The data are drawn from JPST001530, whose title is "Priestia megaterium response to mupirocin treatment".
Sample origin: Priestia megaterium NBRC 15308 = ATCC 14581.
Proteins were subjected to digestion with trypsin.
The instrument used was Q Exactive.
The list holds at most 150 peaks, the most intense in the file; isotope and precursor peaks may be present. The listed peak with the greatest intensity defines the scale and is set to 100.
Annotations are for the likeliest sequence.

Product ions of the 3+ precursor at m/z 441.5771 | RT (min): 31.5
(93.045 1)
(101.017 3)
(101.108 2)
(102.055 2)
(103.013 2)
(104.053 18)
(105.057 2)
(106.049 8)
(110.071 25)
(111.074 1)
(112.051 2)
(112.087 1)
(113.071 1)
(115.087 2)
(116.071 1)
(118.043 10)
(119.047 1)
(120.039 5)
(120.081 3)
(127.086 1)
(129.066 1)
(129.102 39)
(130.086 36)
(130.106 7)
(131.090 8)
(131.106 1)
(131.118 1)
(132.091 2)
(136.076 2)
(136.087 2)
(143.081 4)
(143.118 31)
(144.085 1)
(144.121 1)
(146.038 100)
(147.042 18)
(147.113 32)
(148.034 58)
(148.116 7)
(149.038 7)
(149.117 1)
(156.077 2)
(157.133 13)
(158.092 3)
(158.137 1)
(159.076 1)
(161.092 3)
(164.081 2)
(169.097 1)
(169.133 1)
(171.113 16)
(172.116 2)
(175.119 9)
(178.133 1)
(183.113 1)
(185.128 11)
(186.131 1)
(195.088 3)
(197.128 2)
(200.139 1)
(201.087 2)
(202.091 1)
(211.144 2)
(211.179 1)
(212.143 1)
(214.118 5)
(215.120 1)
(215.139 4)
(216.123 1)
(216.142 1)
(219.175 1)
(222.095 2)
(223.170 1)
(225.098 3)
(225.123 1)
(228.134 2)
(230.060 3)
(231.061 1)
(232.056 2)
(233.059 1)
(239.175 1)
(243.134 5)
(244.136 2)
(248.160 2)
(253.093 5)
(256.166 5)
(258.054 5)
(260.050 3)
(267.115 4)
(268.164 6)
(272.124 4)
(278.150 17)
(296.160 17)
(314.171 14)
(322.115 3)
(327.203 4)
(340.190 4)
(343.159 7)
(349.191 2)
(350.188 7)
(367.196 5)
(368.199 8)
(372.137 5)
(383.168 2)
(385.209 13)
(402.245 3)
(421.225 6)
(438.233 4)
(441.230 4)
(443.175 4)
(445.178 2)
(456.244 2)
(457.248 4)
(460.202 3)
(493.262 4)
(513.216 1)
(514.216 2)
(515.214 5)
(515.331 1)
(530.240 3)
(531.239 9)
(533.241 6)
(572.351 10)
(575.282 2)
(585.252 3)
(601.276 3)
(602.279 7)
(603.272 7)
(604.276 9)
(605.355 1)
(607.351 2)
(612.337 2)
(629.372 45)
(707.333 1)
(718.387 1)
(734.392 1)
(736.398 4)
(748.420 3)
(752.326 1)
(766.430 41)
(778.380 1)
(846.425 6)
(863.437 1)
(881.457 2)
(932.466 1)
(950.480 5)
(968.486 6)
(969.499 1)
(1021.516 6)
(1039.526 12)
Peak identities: 175.119 y1 | 402.245 y3 | 515.331 y4 | 572.351 y5 | 629.372 y6 | 766.430 y7 | 881.457 y8 | 968.486 y9 | 1039.526 y10 | 171.113 b2 | 158.092 y1-NH3 | 950.480 y9-H2O | 1021.516 y10-H2O | 143.118 a2 | 228.134 int. GGI | 256.166 int. AIA | 110.071 H immonium | 112.087 R-NH3 immonium | 111.074 H immonium isotope | 144.121 a2 isotope | 172.116 b2 isotope | 969.499 y9 isotope
Peptide matches:
1) VAIASDHGGINLR (0.99)
Mods: none
Precursor mass error: -0.6 ppm
Cleavages seen: 10 of 12
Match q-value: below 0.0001
Organism: Priestia megaterium
Measured neutral mass: 1321.709 Da